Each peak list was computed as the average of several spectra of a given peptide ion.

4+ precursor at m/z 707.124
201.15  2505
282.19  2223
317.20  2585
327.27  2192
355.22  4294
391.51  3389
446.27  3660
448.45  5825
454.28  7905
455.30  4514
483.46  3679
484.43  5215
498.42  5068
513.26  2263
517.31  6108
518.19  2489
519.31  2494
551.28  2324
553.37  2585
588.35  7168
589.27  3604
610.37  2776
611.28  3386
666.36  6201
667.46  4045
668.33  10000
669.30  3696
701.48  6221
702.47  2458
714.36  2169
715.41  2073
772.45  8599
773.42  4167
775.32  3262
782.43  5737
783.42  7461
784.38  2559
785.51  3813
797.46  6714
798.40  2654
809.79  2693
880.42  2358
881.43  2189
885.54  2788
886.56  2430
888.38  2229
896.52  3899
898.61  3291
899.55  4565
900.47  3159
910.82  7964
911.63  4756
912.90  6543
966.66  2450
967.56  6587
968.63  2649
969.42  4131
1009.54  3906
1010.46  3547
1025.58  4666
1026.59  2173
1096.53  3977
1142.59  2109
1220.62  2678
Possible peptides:
1) SGGL[+6.0201]VVN[+0.9840]DIAQL[+6.0201]VGMSEQEIALAAEAAR, probable
Mods: a heavy SILAC label on L4, deamidation on N7 and a heavy SILAC label on L12
Molecular formula: C107[13C]12H201N33O43S
Theoretical neutral mass: 2824.4679 Da
Explained intensity: 23%
Bond coverage: 10 of 27
Order taken from the database: S1-V6, D8-E17, Q18-E19, A26-R28
Peaks accounted for:
- 317.20: y3
- 446.27: y4
- 517.31: y5
- 518.19: y5 M+1
- 519.31: b6
- 588.35: y6
- 589.27: y6 M+1
- 701.48: y7
- 702.47: y7 M+1
- 772.45: y8
- 773.42: y8 M+1
- 885.54: y9
- 1096.53: y21 2+
- 1142.59: y11

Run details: Source organism: Escherichia coli. Tandem mass spectra were obtained by HCD. MS2 resolution: low (0.5 m/z tolerance).